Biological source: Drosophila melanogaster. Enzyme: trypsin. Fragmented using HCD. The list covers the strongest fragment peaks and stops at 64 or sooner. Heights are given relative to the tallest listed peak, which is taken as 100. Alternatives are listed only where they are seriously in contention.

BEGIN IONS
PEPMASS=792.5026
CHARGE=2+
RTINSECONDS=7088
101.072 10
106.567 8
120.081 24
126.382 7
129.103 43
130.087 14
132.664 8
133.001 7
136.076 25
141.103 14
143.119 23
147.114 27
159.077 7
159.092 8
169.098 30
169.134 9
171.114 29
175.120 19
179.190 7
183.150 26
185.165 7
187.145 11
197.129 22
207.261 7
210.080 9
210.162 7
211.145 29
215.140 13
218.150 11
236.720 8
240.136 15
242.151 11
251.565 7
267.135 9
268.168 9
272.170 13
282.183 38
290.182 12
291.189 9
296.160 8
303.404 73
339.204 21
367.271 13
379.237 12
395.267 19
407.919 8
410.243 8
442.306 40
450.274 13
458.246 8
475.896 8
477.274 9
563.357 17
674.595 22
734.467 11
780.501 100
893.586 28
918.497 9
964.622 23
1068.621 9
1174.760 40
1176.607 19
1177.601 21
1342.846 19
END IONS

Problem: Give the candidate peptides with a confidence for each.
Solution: AVAPAPLALPVAAPVVK, confident

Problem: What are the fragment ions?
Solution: 780.501 (y8), 129.103 (y1-H2O), 442.306 (y4), 1174.760 (y12), 282.183 (int. APL), 171.114 (b2), 893.586 (y9), 147.114 (y1), 964.622 (y10), 143.119 (a2), 339.204 (b4), 1342.846 (y14), 395.267 (int. PLAL), 563.357 (int. PAPLAL), 240.136 (int. APA), 130.087 (y1-NH3), 450.274 (int. PAPLA), 379.237 (int. PAPL), 242.151 (b3), 268.168 (int. VAP), 410.243 (b5)

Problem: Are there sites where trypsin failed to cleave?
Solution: The peptide contains none.

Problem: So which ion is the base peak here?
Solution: m/z 780.501, ion y8, the last 8 residues (PVAAPVVK), charge 1+.